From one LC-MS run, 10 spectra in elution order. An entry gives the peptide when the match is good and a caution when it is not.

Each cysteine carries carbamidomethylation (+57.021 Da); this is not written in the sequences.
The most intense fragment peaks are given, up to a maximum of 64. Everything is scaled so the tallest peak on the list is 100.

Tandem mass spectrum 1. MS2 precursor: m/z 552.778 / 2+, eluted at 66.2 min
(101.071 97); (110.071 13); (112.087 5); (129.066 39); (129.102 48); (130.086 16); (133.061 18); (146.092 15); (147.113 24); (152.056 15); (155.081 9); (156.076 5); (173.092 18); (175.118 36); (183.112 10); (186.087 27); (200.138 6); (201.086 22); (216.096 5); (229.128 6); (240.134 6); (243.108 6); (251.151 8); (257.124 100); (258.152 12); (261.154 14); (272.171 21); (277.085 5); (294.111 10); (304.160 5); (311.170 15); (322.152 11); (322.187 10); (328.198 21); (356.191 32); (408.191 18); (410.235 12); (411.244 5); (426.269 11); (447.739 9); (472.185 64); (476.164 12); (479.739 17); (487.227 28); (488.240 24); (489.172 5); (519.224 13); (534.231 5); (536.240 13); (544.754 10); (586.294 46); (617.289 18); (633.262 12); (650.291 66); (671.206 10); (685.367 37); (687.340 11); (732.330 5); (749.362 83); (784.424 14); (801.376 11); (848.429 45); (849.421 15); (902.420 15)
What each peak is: 101.071 (a2), 129.066 (b2), 129.102 (y1-H2O), 130.086 (y1-NH3), 147.113 (y1), 186.087 (internal GQ), 229.128 (a3), 243.108 (internal NQ), 257.124 (b3), 261.154 (y2), 328.198 (a4), 356.191 (b4), 408.191 (y3), 519.224 (y4-NH3), 586.294 (y5-CH4SO), 633.262 (y5-NH3), 650.291 (y5), 732.330 (y6-NH3), 749.362 (y6), 848.429 (y7)
Call: AGQVVNQM[+15.9949]NK (prob. 99%)
Elemental formula: C44H77N15O16S
Backbone bonds with an ion: 7 of 9

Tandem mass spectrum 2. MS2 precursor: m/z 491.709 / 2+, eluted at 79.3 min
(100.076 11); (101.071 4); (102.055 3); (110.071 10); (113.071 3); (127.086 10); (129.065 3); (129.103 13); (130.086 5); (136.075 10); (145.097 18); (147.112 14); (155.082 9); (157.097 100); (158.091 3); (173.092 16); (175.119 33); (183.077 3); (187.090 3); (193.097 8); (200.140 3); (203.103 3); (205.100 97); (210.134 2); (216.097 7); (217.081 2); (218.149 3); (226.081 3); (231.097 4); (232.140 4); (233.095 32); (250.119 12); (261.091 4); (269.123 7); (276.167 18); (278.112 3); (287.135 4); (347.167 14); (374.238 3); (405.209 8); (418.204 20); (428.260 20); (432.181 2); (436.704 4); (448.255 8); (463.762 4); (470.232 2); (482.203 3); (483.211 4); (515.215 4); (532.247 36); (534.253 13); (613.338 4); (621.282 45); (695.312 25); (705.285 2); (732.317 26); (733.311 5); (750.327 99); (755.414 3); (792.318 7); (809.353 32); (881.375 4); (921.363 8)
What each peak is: 102.055 (E immonium), 158.091 (y1-NH3), 175.119 (y1), 203.103 (internal ET-CO), 205.100 (a2), 217.081 (internal Q[+0.9840]S), 231.097 (internal ET), 233.095 (b2), 261.091 (internal MQ[+0.9840]), 276.167 (y2), 405.209 (y3), 432.181 (y7-H2O^2+), 534.253 (y4), 621.282 (y5), 732.317 (y6-H2O), 750.327 (y6), 881.375 (y7)
Call: TMQ[+0.9840]SEETR (prob. 99%)
Elemental formula: C37H63N11O18S
Backbone bonds with an ion: 7 of 7

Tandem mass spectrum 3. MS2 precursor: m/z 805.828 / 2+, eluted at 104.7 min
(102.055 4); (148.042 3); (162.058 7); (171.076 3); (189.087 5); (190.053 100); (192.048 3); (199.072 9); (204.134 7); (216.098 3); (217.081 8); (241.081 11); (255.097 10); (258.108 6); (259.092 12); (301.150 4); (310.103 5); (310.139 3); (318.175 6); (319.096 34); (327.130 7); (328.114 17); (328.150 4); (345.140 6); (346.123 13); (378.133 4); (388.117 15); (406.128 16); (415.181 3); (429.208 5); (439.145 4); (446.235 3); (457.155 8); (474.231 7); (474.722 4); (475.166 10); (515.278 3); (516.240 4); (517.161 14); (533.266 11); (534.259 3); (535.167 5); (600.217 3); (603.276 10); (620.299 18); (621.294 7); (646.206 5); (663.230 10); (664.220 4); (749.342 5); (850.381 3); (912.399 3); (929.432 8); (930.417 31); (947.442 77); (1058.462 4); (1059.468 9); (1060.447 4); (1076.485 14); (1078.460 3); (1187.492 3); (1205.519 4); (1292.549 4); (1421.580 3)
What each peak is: 102.055 (E immonium), 204.134 (y2), 301.150 (y3-NH3), 310.139 (internal EPT-H2O), 318.175 (y3), 327.130 (internal ESQ-H2O), 328.150 (internal EPT), 345.140 (internal ESQ), 415.181 (internal PTES), 429.208 (y4-NH3), 446.235 (y4), 516.240 (y5-NH3), 533.266 (y5), 603.276 (y6-NH3), 620.299 (y6), 646.206 (b5-H2O), 664.220 (b5), 749.342 (y7), 850.381 (y8), 929.432 (y9-H2O), 930.417 (y9-NH3), 947.442 (y9), 1076.485 (y10)
Call: [+43.0058]-M[+15.9949]ESQEPTESSQNGK (prob. 90%)
Elemental formula: C61H99N19O30S
Backbone bonds with an ion: 9 of 13

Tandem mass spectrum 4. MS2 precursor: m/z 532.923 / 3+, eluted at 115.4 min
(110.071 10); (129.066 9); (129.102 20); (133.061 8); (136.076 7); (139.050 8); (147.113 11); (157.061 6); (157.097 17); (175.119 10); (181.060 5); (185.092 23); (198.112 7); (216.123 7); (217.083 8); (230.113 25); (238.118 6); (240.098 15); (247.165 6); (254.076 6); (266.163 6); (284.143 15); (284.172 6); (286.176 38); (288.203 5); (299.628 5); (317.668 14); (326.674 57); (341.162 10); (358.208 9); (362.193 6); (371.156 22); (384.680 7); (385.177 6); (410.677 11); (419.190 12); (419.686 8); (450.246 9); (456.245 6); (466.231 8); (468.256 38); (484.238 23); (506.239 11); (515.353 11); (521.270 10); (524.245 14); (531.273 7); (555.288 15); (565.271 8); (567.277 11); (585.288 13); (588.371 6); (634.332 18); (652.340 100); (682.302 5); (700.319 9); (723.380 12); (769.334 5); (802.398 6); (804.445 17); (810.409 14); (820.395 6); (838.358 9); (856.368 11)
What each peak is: 110.071 (H immonium), 129.102 (y1-H2O), 147.113 (y1), 157.097 (a2), 185.092 (b2), 217.083 (internal TN[+0.9840]), 238.118 (b3-H2O), 266.163 (y2-H2O), 284.172 (y2), 317.668 (y6-H2O^2+), 326.674 (y6^2+), 362.193 (y7^2+), 371.156 (b4), 450.246 (y4-H2O), 456.245 (a5), 466.231 (b5-H2O), 468.256 (y4), 484.238 (b5), 506.239 (internal PSPSH), 555.288 (y5), 567.277 (b6-H2O), 585.288 (b6), 634.332 (y6-H2O), 652.340 (y6), 682.302 (b7-H2O), 700.319 (b7), 723.380 (y7), 769.334 (b8-H2O), 810.409 (y8), 856.368 (b9-H2O)
Call: PSADLTN[+0.9840]SSAPSPSHK (prob. 99%)
Elemental formula: C66H105N19O27
Backbone bonds with an ion: 12 of 15

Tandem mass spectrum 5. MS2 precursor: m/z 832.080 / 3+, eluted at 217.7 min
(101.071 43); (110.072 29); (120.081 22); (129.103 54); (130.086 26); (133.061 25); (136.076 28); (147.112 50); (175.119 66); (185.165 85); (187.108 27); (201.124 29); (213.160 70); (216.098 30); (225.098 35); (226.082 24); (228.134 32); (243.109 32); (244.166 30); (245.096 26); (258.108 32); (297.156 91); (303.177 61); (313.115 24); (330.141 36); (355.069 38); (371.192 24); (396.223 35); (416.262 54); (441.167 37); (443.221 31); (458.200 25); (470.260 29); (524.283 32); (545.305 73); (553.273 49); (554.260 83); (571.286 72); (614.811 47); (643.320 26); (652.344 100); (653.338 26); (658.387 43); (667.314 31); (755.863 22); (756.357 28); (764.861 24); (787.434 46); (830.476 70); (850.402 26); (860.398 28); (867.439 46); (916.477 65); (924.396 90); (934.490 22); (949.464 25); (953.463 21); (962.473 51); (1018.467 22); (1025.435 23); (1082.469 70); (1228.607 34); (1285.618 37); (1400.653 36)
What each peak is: 101.071 (a1), 175.119 (y1), 216.098 (internal SQ), 225.098 (b2-H2O), 226.082 (b2-NH3), 228.134 (internal QV), 243.109 (b2), 258.108 (internal QE), 297.156 (internal PAQ), 303.177 (y2), 313.115 (b3-NH3), 330.141 (b3), 371.192 (internal EIQ), 396.223 (internal PAQV), 416.262 (y3), 441.167 (b4-NH3), 458.200 (b4), 524.283 (internal PAQVQ), 545.305 (y4), 553.273 (b5-H2O), 554.260 (b5-NH3), 571.286 (b5), 614.811 (y10^2+), 643.320 (y11^2+), 658.387 (y5), 755.863 (y13-H2O^2+), 756.357 (y13-NH3^2+), 764.861 (y13^2+), 787.434 (y6), 850.402 (b8-NH3), 867.439 (b8), 916.477 (y7), 949.464 (b9-NH3), 953.463 (y17-H2O^2+), 962.473 (y17^2+), 1228.607 (y10), 1285.618 (y11), 1400.653 (y12)
Call: QNSQLPAQVQN[+0.9840]GPSQEELEIQR (prob. 98%)
Elemental formula: C103H168N32O40
Backbone bonds with an ion: 16 of 21
Probable co-eluting peptide: VIEQLGTPCPEFM[+15.9949]K [z=2] - 147.112 (y1), 213.160 (b2), 470.260 (b4), 667.314 (y5), 924.396 (y7), 1082.469 (y9)

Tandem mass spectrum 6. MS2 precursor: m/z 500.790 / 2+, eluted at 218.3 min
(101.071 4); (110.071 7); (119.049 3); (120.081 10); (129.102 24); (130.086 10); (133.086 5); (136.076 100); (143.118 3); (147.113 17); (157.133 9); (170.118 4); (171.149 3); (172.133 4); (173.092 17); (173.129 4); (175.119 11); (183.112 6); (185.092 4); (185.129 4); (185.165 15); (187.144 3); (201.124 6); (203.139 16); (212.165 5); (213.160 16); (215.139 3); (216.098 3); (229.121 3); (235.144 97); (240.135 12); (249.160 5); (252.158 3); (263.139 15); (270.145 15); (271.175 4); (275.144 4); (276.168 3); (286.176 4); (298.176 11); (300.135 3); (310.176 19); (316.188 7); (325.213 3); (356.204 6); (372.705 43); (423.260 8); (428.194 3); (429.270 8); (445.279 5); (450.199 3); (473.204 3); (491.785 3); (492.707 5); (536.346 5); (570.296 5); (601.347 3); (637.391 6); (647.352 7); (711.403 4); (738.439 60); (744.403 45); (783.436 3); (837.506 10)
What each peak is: 129.102 (y1-H2O), 130.086 (y1-NH3), 136.076 (Y immonium), 147.113 (y1), 173.129 (internal VT-CO), 183.112 (internal VT-H2O), 187.144 (internal TL-CO), 201.124 (internal VT), 215.139 (internal TL), 235.144 (a2), 263.139 (b2), 298.176 (internal TTL-H2O), 310.176 (y2), 316.188 (internal TTL), 423.260 (y3), 429.270 (internal TTLL), 491.785 (precursor-H2O^2+), 536.346 (y4), 637.391 (y5), 738.439 (y6), 837.506 (y7)
Call: YVTTLLYK (prob. 99%)
Elemental formula: C49H77N9O13
Backbone bonds with an ion: 7 of 7

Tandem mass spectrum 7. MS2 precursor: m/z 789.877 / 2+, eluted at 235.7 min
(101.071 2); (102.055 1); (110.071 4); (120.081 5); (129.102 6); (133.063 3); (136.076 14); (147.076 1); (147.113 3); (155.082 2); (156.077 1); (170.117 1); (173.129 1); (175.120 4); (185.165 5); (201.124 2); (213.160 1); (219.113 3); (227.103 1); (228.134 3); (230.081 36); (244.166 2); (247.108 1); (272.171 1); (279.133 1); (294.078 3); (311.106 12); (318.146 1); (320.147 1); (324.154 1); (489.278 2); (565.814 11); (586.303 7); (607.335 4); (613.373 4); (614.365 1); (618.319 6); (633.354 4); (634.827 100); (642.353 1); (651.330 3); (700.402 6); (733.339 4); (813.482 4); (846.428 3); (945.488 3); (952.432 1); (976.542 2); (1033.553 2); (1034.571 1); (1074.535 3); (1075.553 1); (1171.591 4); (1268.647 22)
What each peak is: 102.055 (E immonium), 136.076 (Y immonium), 173.129 (internal SL-CO), 175.120 (y1), 185.165 (internal VL-CO), 201.124 (internal SL), 213.160 (internal VL), 227.103 (internal PE), 228.134 (internal LN), 247.108 (b2-CH4SO), 311.106 (b2), 324.154 (internal PPE), 489.278 (y4), 586.303 (y10^2+), 618.319 (y5), 634.827 (y11^2+), 651.330 (internal PPEVLD), 733.339 (y6), 846.428 (y7), 945.488 (y8), 1074.535 (y9), 1171.591 (y10), 1268.647 (y11)
Call: YM[+15.9949]PPEVLDESLNR (prob. 99%)
Elemental formula: C68H107N17O24S
Backbone bonds with an ion: 9 of 12

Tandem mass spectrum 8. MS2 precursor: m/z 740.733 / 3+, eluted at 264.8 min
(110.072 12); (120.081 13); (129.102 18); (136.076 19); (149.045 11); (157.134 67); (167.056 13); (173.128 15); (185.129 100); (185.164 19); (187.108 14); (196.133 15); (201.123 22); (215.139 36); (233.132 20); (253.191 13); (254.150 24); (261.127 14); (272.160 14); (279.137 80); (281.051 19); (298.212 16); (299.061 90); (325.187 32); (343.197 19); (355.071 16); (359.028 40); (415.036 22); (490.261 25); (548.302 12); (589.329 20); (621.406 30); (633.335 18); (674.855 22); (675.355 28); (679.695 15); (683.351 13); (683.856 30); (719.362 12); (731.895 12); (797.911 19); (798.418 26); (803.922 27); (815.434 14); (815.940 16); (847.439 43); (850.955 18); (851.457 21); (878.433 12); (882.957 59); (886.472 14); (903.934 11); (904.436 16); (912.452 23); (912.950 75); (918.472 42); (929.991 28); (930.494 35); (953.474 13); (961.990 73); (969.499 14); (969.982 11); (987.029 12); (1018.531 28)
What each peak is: 110.072 (H immonium), 129.102 (y1-H2O), 157.134 (a2), 185.129 (b2), 187.108 (y2-NH3), 254.150 (internal ALS-H2O), 272.160 (internal ALS), 298.212 (b3), 343.197 (y7-NH3^2+), 490.261 (y5), 589.329 (y6), 683.351 (y12^2+), 803.922 (y15^2+), 815.434 (y16-CH4SO^2+), 815.940 (y16-CH4SO^2+ 13C), 847.439 (y16^2+), 850.955 (y17-CH4SO^2+), 851.457 (y17-CH4SO^2+ 13C), 882.957 (y17^2+), 886.472 (y18-CH4SO^2+), 918.472 (y18^2+), 929.991 (y19-CH4SO^2+), 930.494 (y19-CH4SO^2+ 13C), 953.474 (y19-NH3^2+), 961.990 (y19^2+), 1018.531 (y20^2+)
Call: LALSAASGLAHLHM[+15.9949]EIVGTQGK (prob. 90%)
Elemental formula: C96H162N28O30S
Backbone bonds with an ion: 9 of 21

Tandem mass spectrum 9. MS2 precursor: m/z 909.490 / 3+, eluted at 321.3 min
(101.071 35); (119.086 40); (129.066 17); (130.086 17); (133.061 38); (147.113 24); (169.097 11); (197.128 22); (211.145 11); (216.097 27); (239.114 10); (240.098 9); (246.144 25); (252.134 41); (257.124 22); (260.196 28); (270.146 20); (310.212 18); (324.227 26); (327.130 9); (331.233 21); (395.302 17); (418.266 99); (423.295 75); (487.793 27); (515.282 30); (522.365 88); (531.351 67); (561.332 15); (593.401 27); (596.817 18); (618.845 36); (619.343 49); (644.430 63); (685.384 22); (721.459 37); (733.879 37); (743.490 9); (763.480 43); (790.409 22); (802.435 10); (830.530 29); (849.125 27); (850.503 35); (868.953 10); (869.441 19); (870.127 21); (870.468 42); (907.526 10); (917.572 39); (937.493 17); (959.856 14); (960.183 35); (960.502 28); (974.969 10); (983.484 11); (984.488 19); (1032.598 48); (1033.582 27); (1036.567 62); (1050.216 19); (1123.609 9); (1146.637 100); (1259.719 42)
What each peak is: 101.071 (Q immonium), 130.086 (y1-NH3), 147.113 (y1), 197.128 (b2), 211.145 (internal PI), 216.097 (internal SQ), 257.124 (internal QQ), 260.196 (y2), 310.212 (b3), 324.227 (internal PIL), 331.233 (y3), 395.302 (a4), 418.266 (y4), 423.295 (b4), 522.365 (b5), 531.351 (y5), 593.401 (b6), 644.430 (y6), 685.384 (y13-H2O^2+), 721.459 (b7), 830.530 (y8), 850.503 (b8), 907.526 (b9), 917.572 (y9), 1032.598 (y10), 1036.567 (b10), 1123.609 (b11), 1146.637 (y11), 1259.719 (y12)
Call: VPILVAQEGESSQQLNDSSVIISALK picked at isotope +1 (prob. 80%)

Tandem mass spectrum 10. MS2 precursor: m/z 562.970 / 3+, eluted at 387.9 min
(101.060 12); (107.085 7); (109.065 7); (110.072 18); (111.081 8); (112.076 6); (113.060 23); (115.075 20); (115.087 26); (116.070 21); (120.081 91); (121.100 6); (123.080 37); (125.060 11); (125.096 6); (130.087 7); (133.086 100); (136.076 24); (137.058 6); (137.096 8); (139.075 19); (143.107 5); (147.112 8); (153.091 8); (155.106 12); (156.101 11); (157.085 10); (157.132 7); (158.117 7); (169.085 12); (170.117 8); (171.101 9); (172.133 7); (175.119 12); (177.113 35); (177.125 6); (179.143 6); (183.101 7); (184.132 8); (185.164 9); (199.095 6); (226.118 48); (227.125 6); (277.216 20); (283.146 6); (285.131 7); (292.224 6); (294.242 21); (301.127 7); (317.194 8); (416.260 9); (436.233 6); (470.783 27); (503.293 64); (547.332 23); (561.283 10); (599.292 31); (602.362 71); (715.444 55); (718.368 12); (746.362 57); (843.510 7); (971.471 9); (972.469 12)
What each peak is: 110.072 (H immonium), 120.081 (F immonium), 136.076 (Y immonium), 175.119 (y1), 183.101 (b3^2+), 226.118 (internal PQ), 317.194 (y3), 416.260 (y4), 436.233 (b4), 470.783 (y9^2+), 503.293 (y5), 599.292 (b5), 602.362 (y6), 715.444 (y7), 718.368 (a6), 746.362 (b6), 843.510 (y8), 971.471 (b8), 972.469 (b8 13C)
Call: HNIAYFPQIVSVAAR picked at isotope +1 (prob. 65%); alternatively HNIAYFPQ[+0.9840]IVSVAAR (prob. 25%)

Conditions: The sample was prepared from Homo sapiens. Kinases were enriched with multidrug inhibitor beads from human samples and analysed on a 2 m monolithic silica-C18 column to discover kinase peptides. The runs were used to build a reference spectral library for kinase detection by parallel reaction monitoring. Sample conditions: extract: multidrug inhibitor bead kinase enrichment; method: 2 m monolithic silica-C18 column, Q Exactive. enzyme=trypsin. MS/MS fragmentation: HCD.